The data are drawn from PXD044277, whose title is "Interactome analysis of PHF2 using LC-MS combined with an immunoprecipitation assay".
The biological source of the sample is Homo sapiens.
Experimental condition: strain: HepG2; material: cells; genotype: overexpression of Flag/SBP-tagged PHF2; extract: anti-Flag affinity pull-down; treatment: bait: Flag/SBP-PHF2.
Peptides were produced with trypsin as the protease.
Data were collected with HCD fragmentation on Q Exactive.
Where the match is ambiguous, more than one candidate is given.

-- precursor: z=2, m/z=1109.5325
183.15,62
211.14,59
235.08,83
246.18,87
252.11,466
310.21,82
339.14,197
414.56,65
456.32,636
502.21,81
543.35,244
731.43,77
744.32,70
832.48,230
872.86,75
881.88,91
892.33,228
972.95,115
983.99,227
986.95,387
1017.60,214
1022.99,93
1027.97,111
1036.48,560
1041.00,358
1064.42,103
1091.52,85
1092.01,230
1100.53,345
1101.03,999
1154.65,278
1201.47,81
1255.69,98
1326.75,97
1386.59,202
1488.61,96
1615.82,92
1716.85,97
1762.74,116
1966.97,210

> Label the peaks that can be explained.
246.18 y2; 456.32 y4; 543.35 y5; 731.43 y7; 832.48 y8; 1017.60 y9; 1154.65 y10; 1255.69 y11; 1326.75 y12; 1615.82 y14; 1716.85 y15; 1966.97 y17; 983.99 y17(2+); 1041.00 y18(2+); 252.11 b2; 339.14 b3; 502.21 b4; 892.33 b7; 1064.42 b9; 1201.47 b10; 1386.59 b11; 744.32 b12(2+); 1762.74 b15; 881.88 b15(2+); 986.95 b17(2+); 1036.48 b18(2+); 235.08 b2-NH3; 872.86 b15-H2O(2+); 1027.97 b18-NH3(2+); 1100.53 parent-H2O(2+); 1101.03 parent-NH3(2+); 183.15 internal-PI-CO; 211.14 internal-PI; 310.21 internal-PIV

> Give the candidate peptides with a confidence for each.
HNSYTC[Carbamidomethyl]EATHK[Carbamidomethyl]TSTSPIVK
Probability correct: 0.90
Next best: nothing close

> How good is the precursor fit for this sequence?
The m/z calculates to 1109.5315, so the error is +0.9 ppm.

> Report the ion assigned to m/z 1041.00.
Peak at m/z 1041.00, assigned y18(2+): the last 18 residues (NSYTCEATHKTSTSPIVK), charge 2+.

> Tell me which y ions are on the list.
y2, y4, y5, y7, y8, y9, y10, y11, y12, y14, y15, y17 and y18.